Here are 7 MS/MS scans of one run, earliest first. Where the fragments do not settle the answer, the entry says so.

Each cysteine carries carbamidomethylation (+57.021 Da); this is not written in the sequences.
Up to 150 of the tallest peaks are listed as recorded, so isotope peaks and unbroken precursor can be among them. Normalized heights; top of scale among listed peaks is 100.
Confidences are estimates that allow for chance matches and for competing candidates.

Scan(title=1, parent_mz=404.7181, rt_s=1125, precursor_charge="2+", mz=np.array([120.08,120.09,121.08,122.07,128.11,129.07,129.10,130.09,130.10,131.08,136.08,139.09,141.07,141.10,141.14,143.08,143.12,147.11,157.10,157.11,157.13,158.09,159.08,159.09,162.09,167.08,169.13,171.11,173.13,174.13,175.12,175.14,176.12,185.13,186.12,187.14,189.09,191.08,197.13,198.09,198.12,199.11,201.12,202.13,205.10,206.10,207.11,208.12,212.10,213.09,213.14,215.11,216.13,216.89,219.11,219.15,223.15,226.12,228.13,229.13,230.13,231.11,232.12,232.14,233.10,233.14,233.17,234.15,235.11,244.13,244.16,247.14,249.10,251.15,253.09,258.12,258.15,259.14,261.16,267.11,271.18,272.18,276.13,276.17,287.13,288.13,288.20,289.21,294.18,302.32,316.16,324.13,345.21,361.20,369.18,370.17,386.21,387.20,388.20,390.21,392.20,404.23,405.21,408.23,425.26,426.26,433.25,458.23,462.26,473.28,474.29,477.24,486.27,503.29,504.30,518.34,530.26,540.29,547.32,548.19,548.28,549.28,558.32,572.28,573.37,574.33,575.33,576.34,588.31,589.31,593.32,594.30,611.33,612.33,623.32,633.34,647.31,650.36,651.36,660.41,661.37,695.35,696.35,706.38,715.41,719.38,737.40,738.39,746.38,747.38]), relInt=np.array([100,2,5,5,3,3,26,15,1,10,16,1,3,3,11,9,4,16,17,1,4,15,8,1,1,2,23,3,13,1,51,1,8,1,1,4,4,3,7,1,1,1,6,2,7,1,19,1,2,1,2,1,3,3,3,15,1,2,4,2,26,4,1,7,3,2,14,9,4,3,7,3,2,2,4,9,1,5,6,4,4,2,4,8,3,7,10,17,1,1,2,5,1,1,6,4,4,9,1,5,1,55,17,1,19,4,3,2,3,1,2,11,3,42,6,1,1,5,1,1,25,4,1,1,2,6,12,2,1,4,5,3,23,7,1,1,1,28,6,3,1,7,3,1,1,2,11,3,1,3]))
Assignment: ASFVQTR, probability 0.85
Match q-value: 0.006; Species: Mus musculus; Order taken from the database: V4-Q5
Annotated peaks:
imm F	120.08
imm F isotope	121.08
a2	131.08
b2-H2O	141.07
y1-H2O	157.11
y1-NH3	158.09
b2	159.08
y1	175.12
y1 isotope	176.12
y2-NH3	259.14
y2	276.17
b3-H2O	288.13
y3-H2O	386.21
b4-H2O	387.20
b4-H2O isotope	388.20
y4-NH3	486.27
y4	503.29
y4 isotope	504.30
y5-NH3	633.34
y5	650.36
y5 isotope	651.36
y6-H2O	719.38
y6	737.40

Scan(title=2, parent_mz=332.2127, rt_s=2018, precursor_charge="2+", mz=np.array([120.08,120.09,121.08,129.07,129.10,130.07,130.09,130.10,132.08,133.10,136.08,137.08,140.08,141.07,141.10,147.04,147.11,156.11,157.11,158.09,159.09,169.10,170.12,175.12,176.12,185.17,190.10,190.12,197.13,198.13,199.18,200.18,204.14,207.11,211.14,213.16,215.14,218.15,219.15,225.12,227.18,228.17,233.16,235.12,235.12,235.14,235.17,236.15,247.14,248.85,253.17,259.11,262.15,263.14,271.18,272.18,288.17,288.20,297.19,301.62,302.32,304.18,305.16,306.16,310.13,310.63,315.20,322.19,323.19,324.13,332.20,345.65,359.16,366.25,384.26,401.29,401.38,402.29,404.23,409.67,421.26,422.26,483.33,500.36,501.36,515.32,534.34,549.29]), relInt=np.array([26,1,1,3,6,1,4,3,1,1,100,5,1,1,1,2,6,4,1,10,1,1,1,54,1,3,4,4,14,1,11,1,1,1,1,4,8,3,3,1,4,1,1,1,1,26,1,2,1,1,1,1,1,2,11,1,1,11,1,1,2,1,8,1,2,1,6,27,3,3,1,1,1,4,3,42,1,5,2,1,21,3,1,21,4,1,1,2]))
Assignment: no reliable match

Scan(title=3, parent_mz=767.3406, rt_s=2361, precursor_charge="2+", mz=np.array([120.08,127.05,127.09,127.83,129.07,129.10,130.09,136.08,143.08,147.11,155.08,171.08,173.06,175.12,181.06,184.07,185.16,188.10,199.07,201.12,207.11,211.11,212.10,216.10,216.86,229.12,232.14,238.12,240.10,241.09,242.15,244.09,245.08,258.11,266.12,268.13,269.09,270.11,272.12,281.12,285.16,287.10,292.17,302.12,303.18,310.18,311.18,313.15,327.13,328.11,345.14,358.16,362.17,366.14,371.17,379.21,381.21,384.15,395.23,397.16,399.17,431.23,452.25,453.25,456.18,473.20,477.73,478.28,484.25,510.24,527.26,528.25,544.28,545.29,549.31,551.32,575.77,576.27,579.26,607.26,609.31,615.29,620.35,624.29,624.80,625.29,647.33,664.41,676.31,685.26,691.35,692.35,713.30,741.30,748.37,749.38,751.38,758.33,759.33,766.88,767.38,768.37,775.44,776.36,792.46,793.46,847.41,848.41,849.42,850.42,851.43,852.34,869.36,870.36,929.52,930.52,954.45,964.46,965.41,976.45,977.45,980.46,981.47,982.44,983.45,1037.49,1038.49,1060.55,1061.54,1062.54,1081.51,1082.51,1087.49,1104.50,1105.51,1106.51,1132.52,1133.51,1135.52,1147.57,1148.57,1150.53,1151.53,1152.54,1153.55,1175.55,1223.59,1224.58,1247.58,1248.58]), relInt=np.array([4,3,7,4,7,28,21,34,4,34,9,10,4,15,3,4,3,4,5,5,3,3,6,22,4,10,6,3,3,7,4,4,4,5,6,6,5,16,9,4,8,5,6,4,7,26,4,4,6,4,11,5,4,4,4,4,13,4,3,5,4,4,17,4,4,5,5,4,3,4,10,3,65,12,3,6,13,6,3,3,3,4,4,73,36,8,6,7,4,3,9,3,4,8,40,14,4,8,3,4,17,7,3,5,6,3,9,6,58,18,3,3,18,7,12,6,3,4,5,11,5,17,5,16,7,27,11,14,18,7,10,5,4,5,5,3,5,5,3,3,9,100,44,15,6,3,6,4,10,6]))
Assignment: unknown
Seems to contain ions of: TNEQMHQLVAAYK (2+, m/z 766.88): y1 147.11, b2 216.10, y2 310.18, b3 345.14, y3 381.21, y4 452.25, b4 473.20, y5 551.32, y6 664.41, b6 741.30, y7 792.46, b7 869.36, y8 929.52, b8 982.44, b9 1081.51, b10 1152.54, b11 1223.59

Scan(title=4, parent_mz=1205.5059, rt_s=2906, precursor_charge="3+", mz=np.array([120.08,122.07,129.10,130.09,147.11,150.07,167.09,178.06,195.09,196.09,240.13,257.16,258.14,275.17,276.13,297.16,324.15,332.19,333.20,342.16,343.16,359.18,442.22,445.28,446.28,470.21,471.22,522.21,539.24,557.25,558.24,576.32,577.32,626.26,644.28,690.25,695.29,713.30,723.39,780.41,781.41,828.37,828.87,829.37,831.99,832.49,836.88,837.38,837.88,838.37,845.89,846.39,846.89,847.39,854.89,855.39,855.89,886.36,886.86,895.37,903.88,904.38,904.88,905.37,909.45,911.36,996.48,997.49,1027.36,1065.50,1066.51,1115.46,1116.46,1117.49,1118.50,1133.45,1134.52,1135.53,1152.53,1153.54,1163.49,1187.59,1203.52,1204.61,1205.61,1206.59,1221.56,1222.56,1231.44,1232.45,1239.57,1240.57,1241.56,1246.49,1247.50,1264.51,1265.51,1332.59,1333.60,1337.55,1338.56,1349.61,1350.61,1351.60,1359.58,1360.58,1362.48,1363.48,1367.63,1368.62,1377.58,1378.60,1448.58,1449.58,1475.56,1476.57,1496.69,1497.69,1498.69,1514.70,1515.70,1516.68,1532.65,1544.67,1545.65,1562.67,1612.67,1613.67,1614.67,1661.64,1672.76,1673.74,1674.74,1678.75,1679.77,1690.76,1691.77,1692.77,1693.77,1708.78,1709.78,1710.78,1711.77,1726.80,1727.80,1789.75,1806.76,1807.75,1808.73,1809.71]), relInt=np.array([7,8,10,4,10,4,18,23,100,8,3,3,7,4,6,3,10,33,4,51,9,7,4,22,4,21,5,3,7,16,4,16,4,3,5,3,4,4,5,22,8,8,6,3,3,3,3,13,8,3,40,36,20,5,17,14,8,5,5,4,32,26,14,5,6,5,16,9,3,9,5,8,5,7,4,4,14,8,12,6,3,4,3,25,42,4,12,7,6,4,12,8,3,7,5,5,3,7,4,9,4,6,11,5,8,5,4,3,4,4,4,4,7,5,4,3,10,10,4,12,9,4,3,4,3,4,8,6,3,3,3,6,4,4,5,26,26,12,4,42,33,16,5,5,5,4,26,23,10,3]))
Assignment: none found

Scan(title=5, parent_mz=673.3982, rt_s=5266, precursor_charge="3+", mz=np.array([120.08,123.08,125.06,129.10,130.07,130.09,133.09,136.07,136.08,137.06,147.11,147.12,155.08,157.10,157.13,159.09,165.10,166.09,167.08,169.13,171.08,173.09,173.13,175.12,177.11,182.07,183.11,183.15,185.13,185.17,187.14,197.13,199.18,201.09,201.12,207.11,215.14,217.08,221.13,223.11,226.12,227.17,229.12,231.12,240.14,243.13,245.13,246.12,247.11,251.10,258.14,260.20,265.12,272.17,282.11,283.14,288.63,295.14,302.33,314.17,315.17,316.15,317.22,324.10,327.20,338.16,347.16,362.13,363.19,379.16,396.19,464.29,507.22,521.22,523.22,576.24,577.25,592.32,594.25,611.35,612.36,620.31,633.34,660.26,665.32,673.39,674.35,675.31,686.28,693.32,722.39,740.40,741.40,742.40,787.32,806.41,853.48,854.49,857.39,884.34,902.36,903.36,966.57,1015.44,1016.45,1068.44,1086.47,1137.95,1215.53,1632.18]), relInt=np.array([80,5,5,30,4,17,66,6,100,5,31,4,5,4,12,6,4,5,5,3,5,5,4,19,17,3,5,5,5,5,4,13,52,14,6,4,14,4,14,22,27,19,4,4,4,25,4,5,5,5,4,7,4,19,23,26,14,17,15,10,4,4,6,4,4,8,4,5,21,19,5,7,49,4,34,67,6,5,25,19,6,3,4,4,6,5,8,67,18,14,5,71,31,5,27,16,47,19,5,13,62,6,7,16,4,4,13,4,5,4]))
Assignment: no reliable match

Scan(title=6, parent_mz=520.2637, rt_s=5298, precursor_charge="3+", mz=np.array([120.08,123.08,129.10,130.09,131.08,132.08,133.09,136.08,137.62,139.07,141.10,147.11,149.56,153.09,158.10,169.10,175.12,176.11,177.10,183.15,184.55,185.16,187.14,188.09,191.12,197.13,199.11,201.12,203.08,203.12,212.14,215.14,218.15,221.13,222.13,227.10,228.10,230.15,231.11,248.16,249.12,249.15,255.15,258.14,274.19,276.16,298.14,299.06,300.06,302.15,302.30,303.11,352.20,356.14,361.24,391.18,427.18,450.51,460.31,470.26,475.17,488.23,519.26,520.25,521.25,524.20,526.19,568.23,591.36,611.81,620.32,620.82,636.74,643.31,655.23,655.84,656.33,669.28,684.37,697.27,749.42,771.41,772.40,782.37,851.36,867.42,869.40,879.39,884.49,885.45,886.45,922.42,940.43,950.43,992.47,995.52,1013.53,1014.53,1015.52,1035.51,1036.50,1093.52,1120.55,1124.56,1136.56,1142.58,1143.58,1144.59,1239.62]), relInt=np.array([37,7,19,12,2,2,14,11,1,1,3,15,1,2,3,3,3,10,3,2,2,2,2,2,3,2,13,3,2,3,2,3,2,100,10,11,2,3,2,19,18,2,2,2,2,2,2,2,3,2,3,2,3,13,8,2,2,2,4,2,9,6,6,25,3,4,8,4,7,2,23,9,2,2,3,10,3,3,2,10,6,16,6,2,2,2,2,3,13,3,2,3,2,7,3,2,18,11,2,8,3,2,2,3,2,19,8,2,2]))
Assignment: none found

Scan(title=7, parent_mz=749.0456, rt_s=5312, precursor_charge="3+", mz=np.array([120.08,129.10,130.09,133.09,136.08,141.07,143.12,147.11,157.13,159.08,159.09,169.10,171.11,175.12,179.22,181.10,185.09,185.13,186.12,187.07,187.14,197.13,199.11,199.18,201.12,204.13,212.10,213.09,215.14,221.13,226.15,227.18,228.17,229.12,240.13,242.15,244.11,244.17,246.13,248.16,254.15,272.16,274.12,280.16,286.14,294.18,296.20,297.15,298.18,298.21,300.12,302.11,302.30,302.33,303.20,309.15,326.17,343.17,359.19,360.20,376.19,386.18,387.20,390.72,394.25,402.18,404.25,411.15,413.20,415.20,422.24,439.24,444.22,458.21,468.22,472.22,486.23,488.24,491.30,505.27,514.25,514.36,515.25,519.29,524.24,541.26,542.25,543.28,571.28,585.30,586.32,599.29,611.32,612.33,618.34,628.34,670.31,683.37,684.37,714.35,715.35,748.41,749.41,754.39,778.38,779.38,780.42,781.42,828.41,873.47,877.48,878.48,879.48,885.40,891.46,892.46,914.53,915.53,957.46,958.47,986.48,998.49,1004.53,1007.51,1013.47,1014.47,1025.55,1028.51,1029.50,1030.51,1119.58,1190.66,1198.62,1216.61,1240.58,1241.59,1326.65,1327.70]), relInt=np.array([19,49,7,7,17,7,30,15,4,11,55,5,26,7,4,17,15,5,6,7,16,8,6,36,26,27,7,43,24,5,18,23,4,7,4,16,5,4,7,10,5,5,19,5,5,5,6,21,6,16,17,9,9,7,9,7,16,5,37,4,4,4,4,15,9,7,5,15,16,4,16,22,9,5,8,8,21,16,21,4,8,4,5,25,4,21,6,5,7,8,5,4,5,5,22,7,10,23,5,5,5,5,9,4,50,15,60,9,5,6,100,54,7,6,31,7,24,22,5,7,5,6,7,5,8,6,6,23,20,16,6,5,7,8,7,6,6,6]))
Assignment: no peptide assigned
Seems to contain ions of: EIWGVEPSDLQIPPPNLPKD (3+, m/z 748.72): y3 359.19, b5 585.30, y5 586.32, y6 683.37, b6 714.35, y7 780.42, y8 877.48

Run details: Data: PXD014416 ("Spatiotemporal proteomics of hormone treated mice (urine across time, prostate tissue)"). The analysed material came from Mus musculus. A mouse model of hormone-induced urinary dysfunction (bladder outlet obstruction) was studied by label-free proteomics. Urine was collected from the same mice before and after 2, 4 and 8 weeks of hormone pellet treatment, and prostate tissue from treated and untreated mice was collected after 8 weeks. Conditions of this sample: material: prostate; treatment: untreated; time: 8 weeks. The digestion used trypsin. Fragmentation by HCD; spectra measured on Q Exactive.